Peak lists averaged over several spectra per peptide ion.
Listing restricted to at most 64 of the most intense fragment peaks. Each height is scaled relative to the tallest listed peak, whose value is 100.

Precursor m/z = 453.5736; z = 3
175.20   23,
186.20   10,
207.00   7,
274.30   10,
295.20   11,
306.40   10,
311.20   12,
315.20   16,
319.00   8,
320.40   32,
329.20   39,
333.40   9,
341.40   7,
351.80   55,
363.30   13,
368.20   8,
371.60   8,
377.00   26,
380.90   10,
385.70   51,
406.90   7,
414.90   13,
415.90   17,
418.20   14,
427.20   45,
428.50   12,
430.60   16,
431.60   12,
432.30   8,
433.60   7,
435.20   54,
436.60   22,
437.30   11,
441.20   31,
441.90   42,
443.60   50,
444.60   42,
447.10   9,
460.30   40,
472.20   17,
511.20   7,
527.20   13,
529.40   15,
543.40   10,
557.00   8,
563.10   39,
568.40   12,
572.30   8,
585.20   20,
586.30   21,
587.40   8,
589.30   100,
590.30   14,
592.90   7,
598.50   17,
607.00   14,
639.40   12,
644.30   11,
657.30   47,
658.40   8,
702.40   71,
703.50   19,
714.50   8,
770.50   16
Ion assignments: 175.20 is y1 +R | 274.30 is y2 +V | 460.30 is y3 +W | 589.30 is y4 +E | 295.20 is y4++ | 702.40 is y5 +I | 351.80 is y5++ | 415.90 is y6++ +Q | 472.20 is y7++ +L | 186.20 is b2 +GK | 657.30 is b6 | 329.20 is b6++ | 770.50 is b7 +I | 385.70 is b7++ | 543.40 is b9++ +EW | 592.90 is b10++ +V | 572.30 is y4-NH3 | 406.90 is y6-H2O++ | 511.20 is b5-H2O | 441.20 is b8-H2O++ | 590.30 is y4 isotope | 658.40 is b6 isotope | 703.50 is y5 isotope
Best hit: GKDDLQIEWVR
Confidence: firm, 99%
Modifications: none
Molecular formula: C60H95N17O19
Calculated mass: 1357.6990 Da
Matched intensity: 46%
Cleavages seen: 8 of 10
Source protein: Adenylyl cyclase-associated protein (cap1, P36621)
Stretches of unproven order: G1-K2

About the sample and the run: The origin of the sample is Schizosaccharomyces pombe. How were the ions fragmented? By CID. Fragment tolerance: 0.5 m/z.